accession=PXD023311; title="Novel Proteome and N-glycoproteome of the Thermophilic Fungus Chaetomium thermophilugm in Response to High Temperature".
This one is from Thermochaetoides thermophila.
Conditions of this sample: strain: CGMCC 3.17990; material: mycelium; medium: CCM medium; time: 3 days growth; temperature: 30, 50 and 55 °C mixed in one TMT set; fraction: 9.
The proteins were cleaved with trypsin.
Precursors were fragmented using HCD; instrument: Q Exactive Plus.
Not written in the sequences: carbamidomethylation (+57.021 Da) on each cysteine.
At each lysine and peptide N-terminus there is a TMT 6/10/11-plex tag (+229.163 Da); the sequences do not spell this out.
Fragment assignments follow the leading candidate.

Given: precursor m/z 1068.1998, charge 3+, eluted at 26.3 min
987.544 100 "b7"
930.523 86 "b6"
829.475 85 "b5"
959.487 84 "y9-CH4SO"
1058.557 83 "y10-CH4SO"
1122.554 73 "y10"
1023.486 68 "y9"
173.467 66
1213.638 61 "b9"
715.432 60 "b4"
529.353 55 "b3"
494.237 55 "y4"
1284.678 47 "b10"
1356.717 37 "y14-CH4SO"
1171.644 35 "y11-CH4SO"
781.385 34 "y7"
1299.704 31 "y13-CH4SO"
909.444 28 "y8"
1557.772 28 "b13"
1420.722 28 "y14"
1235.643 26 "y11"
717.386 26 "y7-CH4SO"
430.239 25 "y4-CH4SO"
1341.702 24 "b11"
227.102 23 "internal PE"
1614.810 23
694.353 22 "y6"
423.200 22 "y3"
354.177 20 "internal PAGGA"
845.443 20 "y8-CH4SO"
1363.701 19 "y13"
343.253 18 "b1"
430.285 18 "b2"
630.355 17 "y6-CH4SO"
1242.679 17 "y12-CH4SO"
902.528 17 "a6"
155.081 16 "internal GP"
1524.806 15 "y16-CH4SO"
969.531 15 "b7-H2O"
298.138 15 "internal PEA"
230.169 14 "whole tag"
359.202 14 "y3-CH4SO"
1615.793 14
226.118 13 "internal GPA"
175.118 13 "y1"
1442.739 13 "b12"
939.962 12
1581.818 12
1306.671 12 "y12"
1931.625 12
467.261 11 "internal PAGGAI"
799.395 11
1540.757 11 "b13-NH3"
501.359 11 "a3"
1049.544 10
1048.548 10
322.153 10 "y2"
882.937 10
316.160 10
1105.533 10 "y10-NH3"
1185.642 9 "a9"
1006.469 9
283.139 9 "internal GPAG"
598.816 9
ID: ISVWNTGPEAGTDGPAGGAIVNQSSIATM[Oxidation]R [99%]
Chemical formula: C133[13C]4H221N38[15N]O47S; Calculated monoisotopic mass: 3201.5927 Da; Precursor mass error: -4.7 ppm; Intensity explained: 88%; Cleavages seen: 25 of 29; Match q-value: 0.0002; Taxon: Chaetomium thermophilum; Neutral mass: 3201.578 Da; Residues whose order the peaks leave open: P8-E9, G14-A16, S25-I26